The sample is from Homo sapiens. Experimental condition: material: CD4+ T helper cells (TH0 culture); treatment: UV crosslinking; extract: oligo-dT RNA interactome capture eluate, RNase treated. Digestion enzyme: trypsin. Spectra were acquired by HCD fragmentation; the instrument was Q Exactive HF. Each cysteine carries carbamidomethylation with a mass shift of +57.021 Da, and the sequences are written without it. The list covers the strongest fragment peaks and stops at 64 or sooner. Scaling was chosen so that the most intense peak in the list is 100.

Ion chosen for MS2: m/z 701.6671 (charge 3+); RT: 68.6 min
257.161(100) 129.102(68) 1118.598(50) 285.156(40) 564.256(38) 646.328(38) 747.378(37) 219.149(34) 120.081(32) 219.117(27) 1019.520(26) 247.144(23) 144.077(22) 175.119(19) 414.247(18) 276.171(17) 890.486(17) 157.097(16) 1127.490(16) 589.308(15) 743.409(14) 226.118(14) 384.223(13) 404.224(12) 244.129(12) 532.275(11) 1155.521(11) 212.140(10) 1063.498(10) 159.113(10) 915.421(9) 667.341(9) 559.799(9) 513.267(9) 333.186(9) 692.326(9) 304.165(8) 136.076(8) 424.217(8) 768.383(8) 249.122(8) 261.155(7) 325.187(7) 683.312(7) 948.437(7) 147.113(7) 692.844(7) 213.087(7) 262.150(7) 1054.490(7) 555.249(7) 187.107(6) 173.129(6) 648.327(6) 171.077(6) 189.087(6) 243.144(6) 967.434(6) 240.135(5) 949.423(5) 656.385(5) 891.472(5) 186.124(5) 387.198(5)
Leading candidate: GVSVSSSTTGLPDM(ox)TGSVYNK (99%)
Modified residues: oxidation on M14; Chemical formula: C87H143N23O35S; Mass error: -2.0 ppm; Matched intensity: 26%; Cleavages seen: 10 of 20; Organism: Homo sapiens; Precursor neutral mass: 2101.979 Da; Order not fixed by the main ion series: G1-V2, V4-L11, P12-D13, G16-S17
Marked peaks:
257.161(100) [?] 129.102(68) [a2] 1118.598(50) [?] 285.156(40) [?] 564.256(38) [y10 2+] 646.328(38) [?] 747.378(37) [?] 219.149(34) [?] 120.081(32) [?] 219.117(27) [?] 1019.520(26) [?] 247.144(23) [?] 144.077(22) [?] 175.119(19) [?] 414.247(18) [?] 276.171(17) [?] 890.486(17) [?] 157.097(16) [b2] 1127.490(16) [y10] 589.308(15) [?] 743.409(14) [?] 226.118(14) [b3-H2O] 384.223(13) [?] 404.224(12) [?] 244.129(12) [b3] 532.275(11) [?] 1155.521(11) [?] 212.140(10) [?] 1063.498(10) [y10-CH4SO] 159.113(10) [?] 915.421(9) [y8] 667.341(9) [y6] 559.799(9) [?] 513.267(9) [?] 333.186(9) [?] 692.326(9) [?] 304.165(8) [?] 136.076(8) [Imm-Y] 424.217(8) [y3] 768.383(8) [y7] 249.122(8) [?] 261.155(7) [y2] 325.187(7) [b4-H2O] 683.312(7) [?] 948.437(7) [?] 147.113(7) [y1] 692.844(7) [?] 213.087(7) [?] 262.150(7) [y4 2+] 1054.490(7) [?] 555.249(7) [y10-H2O 2+] 187.107(6) [?] 173.129(6) [?] 648.327(6) [?] 171.077(6) [?] 189.087(6) [?] 243.144(6) [y2-H2O] 967.434(6) [?] 240.135(5) [?] 949.423(5) [?] 656.385(5) [?] 891.472(5) [?] 186.124(5) [?] 387.198(5) [?]